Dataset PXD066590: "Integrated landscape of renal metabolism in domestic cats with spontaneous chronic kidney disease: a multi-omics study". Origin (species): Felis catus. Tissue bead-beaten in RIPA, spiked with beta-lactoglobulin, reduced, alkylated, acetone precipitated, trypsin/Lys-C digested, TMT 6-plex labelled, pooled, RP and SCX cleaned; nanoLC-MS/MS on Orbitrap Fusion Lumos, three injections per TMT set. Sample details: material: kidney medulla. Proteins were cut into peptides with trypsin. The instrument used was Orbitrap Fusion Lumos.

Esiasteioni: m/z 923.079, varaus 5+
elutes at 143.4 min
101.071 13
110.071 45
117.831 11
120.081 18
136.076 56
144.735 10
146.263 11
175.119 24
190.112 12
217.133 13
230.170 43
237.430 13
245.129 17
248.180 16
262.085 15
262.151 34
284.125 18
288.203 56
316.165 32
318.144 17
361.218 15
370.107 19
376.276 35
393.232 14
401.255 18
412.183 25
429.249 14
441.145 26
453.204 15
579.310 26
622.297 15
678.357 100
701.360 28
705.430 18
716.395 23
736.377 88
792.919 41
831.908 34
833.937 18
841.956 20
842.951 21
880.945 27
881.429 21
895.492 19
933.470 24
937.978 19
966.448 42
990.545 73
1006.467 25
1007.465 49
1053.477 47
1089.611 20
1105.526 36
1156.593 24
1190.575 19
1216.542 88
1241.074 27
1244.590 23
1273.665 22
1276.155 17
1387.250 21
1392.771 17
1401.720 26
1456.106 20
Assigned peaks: y1 +R (175.119) | y2 +S (262.151) | y3 +V (361.218) | y6 +PGY (678.357) | y8 +C(+57.02)Q (966.448) | y9 +S (1053.477) | y10 +Y (1216.542) | b2 +TC(+57.02) (262.085) | b4 +PK(+229.16) (716.395) | b8 (1156.593) | b11²⁺ +PFA (736.377) | b12²⁺ +I (792.919) | b13-NH3²⁺ (833.937) | internal PGE (284.125) | internal PFA (316.165) | internal PGY (318.144) | internal PGEQ (412.183) | internal LPFA (429.249) | imm. Q (101.071) | imm. F (120.081) | imm. Y (136.076) | tag ion (230.170)
Proposed sequence: TC(+57.02)PK(+229.16)PDDLPFAIVVPVK(+229.16)ASYDPGEQIVYSC(+57.02)QPGYVSR 0.90
PTMs: carbamidomethylation on C2, a TMT 6/10/11-plex tag on K4, a TMT 6/10/11-plex tag on K17 and carbamidomethylation on C30
Chemical formula: C203[13C]8H326N48[15N]2O61S2
Bonds covered: 12 of 36
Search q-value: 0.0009
Order not fixed by the main ion series: T1-C2, P3-K4, P5-L8, P9-A11, V13-V27, C30-Q31, P32-Y34